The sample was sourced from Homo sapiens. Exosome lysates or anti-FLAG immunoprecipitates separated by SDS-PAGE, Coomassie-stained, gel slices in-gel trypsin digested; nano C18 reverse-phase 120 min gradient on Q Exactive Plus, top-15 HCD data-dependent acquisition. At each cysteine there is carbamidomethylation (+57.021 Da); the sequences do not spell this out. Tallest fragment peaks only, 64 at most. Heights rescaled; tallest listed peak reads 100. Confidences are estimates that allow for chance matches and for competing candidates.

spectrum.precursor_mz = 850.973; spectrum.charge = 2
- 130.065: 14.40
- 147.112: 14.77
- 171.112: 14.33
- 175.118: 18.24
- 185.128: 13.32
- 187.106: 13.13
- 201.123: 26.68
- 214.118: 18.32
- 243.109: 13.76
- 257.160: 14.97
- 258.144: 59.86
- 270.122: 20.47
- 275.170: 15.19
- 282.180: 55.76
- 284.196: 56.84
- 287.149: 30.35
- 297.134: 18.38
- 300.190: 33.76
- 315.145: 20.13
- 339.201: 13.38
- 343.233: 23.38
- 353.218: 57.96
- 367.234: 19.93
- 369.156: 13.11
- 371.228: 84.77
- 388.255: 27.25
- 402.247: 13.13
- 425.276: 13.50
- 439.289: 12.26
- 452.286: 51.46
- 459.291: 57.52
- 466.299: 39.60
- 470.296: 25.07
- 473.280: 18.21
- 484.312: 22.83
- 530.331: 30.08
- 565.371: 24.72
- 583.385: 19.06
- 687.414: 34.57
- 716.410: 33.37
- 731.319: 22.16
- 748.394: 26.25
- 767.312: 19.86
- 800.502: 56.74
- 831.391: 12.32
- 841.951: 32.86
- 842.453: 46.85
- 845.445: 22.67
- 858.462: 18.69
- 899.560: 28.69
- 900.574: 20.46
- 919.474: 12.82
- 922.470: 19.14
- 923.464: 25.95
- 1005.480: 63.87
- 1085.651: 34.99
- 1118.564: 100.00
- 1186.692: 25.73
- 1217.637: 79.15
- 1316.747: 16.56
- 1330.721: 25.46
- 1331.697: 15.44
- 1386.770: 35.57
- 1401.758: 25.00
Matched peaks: 147.112 (y1 +K), 275.170 (y2 +Q), 388.255 (y3 +L), 459.291 (y4 +A), 530.331 (y5 +A), 716.410 (y6 +W), 845.445 (y7 +E), 1005.480 (y8 +C), 1118.564 (y9 +I), 1217.637 (y10 +V), 1330.721 (y11 +L), 1401.758 (y12 +A), 201.123 (b2 +IS), 300.190 (b3 +V), 371.228 (b4 +A), 484.312 (b5 +L), 583.385 (b6 +V), 257.160 (y2-H2O), 258.144 (y2-NH3), 282.180 (b3-H2O), 353.218 (b4-H2O), 466.299 (b5-H2O), 565.371 (b6-H2O), 343.233 (a4), 842.453 (parent-NH3++), 171.112 (internal VA), 185.128 (internal AL), 187.106 (internal SV), 284.196 (internal VAL)
Assignment: ISVALVICEWAALQK, 0.99
PTMs: only the fixed ones
Molecular formula: C78H129N19O21S
Share of listed intensity explained: 58%
Source protein: TATA-binding protein-associated factor 172 (BTAF1, O14981)
Measured neutral mass: 1699.931 Da
Stretches of unproven order: I1-S2